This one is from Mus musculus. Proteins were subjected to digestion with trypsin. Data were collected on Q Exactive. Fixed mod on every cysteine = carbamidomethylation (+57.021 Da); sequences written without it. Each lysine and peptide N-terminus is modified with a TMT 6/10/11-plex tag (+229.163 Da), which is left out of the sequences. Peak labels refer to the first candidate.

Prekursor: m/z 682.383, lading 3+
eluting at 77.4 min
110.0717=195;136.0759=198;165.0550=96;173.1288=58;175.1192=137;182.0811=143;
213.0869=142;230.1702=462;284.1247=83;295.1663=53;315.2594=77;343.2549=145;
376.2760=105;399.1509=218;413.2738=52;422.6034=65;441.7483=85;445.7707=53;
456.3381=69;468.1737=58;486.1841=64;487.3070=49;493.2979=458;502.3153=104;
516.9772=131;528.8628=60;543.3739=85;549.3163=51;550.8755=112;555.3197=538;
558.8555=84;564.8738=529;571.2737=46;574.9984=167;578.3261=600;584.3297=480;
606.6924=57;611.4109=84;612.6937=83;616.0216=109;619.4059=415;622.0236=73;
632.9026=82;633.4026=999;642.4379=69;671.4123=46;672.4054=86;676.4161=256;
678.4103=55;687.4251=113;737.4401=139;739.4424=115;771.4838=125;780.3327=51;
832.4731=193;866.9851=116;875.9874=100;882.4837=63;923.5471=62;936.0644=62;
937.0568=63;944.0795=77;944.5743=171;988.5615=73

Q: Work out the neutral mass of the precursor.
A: 2044.127 Da, calculated as (m/z − 1.00728) × 3.

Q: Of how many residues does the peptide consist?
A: Peptide length = 14 residues.

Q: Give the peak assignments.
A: 110.0717: immonium H, 136.0759: immonium Y, 182.0811: y1, 230.1702: tag ion, 284.1247: int. PDA, 295.1663: y2, 315.2594: a1, 343.2549: b1, 399.1509: int. PDAD, 456.3381: b2, 486.1841: int. PDADS, 543.3739: b3, 564.8738: b6(2+), 633.4026: b7(2+), 642.4379: b4, 739.4424: b9(2+), 771.4838: b5, 780.3327: y7, 832.4731: b11(2+), 866.9851: b12-18(2+), 875.9874: b12(2+)

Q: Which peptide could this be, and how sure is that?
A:
* ILSVEKHPDADSLY (confidence 99%)

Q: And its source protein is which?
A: Tyrosine--tRNA ligase, cytoplasmic (Yars1, Q91WQ3), residues 375 to 388.

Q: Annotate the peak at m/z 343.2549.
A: It is b1 at m/z 343.2549: the first residue (I), charge 1+.

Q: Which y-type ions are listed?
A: y1, y2 and y7.